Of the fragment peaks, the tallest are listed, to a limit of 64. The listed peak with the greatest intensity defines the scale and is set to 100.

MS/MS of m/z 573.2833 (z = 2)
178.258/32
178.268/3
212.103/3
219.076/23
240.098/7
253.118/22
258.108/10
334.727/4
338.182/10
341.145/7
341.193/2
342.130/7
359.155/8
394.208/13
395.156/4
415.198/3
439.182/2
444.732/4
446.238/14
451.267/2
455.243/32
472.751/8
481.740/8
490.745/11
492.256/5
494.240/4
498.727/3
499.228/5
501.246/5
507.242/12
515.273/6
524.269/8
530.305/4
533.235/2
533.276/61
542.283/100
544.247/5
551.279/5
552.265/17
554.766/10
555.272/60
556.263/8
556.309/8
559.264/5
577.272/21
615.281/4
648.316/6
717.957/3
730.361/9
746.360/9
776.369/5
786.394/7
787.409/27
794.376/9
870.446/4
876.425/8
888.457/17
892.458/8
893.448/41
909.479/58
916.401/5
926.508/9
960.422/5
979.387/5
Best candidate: QENHATLVSF (firm, 98%)
Mods: none | Chemical formula: C50H76N14O17 | Mass error: +0.7 ppm | Explained intensity: 18% | Source protein: Protein SHQ1 homolog (SHQ1, Q6PI26) | Protein's organism: Homo sapiens
Fragment assignments:
240.10  b2-H2O
253.12  y2
258.11  b2
444.73  y8^2
481.74  b9-H2O^2
490.75  b9^2
776.37  b7-H2O
794.38  b7
870.45  y8-H2O
876.43  b8-NH3
888.46  y8
893.45  b8

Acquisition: Sample from Homo sapiens. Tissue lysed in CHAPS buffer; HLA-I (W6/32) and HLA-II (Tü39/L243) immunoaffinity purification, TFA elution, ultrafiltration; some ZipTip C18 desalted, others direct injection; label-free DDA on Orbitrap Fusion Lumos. Sample conditions: material: brain tumor tissue; clinical group: medulloblastoma; extract: HLA class I immunoprecipitation (W6/32). The peptides were analyzed without enzymatic digestion. Fragmentation by CID; spectra measured on Orbitrap Fusion Lumos.